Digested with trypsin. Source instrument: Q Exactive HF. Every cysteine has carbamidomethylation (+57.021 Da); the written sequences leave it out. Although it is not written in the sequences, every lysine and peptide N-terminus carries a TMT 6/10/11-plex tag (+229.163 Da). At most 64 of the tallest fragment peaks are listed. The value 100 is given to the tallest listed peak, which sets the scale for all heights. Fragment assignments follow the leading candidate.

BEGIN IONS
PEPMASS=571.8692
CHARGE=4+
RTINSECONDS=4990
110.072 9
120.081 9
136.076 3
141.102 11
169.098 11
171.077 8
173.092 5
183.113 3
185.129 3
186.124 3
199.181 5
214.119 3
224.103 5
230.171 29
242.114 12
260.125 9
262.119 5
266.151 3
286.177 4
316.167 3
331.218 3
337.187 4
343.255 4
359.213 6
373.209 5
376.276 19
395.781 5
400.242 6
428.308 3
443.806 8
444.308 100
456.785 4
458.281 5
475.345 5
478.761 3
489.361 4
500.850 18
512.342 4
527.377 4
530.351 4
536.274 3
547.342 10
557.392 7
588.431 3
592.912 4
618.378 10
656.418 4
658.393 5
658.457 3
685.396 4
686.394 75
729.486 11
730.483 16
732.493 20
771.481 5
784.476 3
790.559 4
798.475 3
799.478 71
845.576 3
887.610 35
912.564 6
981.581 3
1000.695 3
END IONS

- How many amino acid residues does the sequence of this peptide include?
  Number of residues: 15.

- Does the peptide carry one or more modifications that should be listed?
  No.

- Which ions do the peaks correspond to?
  376.28 [y1 +K], 790.56 [y3 +GK], 395.78 [y3(2+)], 887.61 [y4 +P], 444.31 [y4(2+)], 1000.70 [y5 +I], 500.85 [y5(2+)], 557.39 [y6(2+) +L], 592.91 [y7(2+) +A], 359.21 [b1 +E], 458.28 [b2 +V], 686.39 [b4 +DI], 799.48 [b5 +L], 912.56 [b6 +I], 981.58 [b7-H2O], 331.22 [a1], 771.48 [a5], 173.09 [TA internal], 185.13 [AL internal], 242.11 [STA-H2O internal], 260.13 [STA internal], 286.18 [TAL internal], 373.21 [ISTA internal], 512.34 [PGK internal], 230.17 [intact tag]

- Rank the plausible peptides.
  EVDILISTALIPGKK
Probability correct: 99%
Probable co-eluting peptide: VVVEQLNLLVK, 3+, precursor 571.38. Ions: 428.31 [b2], 475.35 [y2], 527.38 [b3], 588.43 [y3], 656.42 [b4], 784.48 [b5]